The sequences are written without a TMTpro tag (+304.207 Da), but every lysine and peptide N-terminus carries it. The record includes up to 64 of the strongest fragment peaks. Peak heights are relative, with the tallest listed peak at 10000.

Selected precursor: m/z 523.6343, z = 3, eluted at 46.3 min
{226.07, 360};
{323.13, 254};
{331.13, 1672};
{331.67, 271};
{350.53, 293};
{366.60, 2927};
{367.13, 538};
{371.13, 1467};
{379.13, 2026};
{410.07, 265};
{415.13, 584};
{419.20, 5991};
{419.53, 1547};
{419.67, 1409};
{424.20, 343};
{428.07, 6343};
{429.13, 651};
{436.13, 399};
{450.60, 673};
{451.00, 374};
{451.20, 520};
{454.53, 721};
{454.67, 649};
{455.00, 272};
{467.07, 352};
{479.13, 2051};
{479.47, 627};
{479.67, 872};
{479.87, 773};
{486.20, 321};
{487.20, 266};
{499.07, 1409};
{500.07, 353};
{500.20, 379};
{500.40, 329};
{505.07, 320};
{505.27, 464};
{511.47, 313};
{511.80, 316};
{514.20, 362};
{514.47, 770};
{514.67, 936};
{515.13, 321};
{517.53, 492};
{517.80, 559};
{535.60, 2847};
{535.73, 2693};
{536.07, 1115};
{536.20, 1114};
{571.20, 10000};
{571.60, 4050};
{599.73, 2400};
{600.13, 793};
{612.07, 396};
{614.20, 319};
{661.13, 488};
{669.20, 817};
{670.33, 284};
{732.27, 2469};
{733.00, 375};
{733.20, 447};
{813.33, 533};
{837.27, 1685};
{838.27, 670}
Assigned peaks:
y3 +PVR 371.13
y4 +G 428.07
y5 +A 499.07
y7 +GL 669.20
y9 +PA 837.27
y9++ 419.20
y10++ +A 454.67
b1 +M 436.13
b3 +PQ 661.13
b3++ 331.13
b4 +A 732.27
b4++ 366.60
b6++ +PA 450.60
b7++ +G 479.13
b8++ +L 535.60
b9++ +A 571.20
b10++ +G 599.73
y4 M+1 429.13
y5 M+1 500.07
y7 M+1 670.33
y9 M+1 838.27
Candidate: MPQAPAGLAGPVR
Estimated confidence: near certain
Explained intensity: 60%
Bond coverage: 8 of 12
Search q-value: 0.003
Protein: Small nuclear ribonucleoprotein-associated proteins B and B' (SNRPB, P14678)
Location: 120-132
Species: Homo sapiens
Measured neutral mass: 1567.881 Da

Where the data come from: Sample source (organism): Homo sapiens. Dual cross-linking (DSG, formaldehyde), feeder depletion, nuclear chromatin sonication, anti-PCGF3+5 immunoprecipitation, on-bead trypsin digestion, TMT 16-plex labelling (qPLEX-RIME), Orbitrap Fusion Lumos LC-MS/MS; processed in Proteome Discoverer. Experimental condition: material: pluripotent stem cell chromatin; extract: anti-PCGF3+5 chromatin immunoprecipitation (RIME). Proteins were cut into peptides with trypsin. Fragmentation was carried out by CID, with Orbitrap Fusion Lumos as the instrument. Low-resolution MS/MS; allow 0.5 m/z on fragment masses.